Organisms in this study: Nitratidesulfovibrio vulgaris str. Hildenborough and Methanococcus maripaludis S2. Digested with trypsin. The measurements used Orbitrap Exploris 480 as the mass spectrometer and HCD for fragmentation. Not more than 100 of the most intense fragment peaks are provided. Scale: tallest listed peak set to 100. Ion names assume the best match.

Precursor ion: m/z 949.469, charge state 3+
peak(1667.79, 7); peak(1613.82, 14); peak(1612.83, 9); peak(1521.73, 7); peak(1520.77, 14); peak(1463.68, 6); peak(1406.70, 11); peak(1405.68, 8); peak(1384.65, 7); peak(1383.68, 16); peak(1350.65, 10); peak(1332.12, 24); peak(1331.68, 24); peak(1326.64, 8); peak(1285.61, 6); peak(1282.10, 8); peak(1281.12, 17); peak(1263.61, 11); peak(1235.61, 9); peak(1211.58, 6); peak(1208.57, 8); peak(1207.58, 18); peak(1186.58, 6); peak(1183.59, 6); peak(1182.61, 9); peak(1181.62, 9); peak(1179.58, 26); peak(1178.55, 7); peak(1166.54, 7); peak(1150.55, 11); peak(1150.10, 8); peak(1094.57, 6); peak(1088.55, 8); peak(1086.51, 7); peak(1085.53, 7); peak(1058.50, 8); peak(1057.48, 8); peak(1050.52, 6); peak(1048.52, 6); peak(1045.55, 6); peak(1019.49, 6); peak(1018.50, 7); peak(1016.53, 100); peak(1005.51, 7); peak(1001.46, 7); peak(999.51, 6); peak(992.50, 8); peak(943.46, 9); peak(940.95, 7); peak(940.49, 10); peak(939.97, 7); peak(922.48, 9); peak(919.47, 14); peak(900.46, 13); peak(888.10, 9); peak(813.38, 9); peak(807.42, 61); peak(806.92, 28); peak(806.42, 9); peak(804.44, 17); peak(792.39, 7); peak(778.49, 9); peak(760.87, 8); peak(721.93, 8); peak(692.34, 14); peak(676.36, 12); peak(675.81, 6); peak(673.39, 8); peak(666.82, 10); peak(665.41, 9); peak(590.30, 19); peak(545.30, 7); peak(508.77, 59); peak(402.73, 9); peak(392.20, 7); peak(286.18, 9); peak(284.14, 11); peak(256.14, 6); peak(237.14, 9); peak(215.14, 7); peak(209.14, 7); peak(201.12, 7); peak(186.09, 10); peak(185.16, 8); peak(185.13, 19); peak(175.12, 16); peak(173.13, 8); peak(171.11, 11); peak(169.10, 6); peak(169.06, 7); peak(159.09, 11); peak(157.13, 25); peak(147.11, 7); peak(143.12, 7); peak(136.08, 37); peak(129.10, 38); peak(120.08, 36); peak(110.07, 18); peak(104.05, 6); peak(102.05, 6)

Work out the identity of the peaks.
mz,ion
175.12,y1
545.30,y4
673.39,y5
804.44,y6
402.73,y6++
919.47,y7
1016.53,y8
508.77,y8++
1179.58,y9
590.30,y9++
1326.64,y10
1383.68,y11
692.34,y11++
792.39,y13++
992.50,y16++
1085.53,y18++
1207.58,y20++
1281.12,y21++
888.10,y22+++
185.13,b2
286.18,b3
1019.49,b9
1263.61,b11
1350.65,b12
675.81,b12++
760.87,b14++
1667.79,b15
999.51,y8-NH3
1001.46,b9-H2O
666.82,b12-H2O++
157.13,a2
1235.61,a11
943.46,precursor-H2O+++
143.12,internal IG-CO
171.11,internal IG
173.13,internal LS-CO
201.12,internal LS
215.14,internal LT
102.05,E immonium
104.05,M immonium
120.08,F immonium
136.08,Y immonium

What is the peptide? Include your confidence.
ALTFDEADRMLSIGFYPDMKEIQR (near certain)